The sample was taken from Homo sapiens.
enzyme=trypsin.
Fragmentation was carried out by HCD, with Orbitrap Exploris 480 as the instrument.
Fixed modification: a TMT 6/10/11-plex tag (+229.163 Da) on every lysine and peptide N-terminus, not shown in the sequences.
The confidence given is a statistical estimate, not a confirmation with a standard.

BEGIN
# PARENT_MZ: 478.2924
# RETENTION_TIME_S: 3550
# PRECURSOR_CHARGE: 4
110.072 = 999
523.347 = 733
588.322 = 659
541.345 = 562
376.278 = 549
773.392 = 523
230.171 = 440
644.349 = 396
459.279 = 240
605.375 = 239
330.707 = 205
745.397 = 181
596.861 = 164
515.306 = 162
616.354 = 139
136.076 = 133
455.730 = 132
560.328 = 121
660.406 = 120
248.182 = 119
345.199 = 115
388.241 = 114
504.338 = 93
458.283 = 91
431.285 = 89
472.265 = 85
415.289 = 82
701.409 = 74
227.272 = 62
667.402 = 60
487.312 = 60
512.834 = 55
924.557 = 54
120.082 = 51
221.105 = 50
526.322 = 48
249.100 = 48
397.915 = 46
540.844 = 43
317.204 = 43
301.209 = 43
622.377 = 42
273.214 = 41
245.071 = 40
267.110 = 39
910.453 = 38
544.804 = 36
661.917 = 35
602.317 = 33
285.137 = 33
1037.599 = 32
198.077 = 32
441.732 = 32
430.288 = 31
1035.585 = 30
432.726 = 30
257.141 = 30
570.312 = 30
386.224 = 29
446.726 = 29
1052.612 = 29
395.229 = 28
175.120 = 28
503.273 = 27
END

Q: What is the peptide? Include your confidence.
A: ASAELQGKYQK
Probability correct: 99%

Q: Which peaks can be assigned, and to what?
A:
y1: 376.278
y2: 504.338
y3: 667.402
y4++: 512.834
y5++: 541.345
y6++: 605.375
y7++: 661.917
b1: 301.209
b2: 388.241
b3: 459.279
b4: 588.322
b5: 701.409
b8++: 622.377
y2-NH3: 487.312
y6-NH3++: 596.861
b4-H2O: 570.312
a1: 273.214
a3: 431.285
a4: 560.328
imm Y: 136.076
cleaved tag: 230.171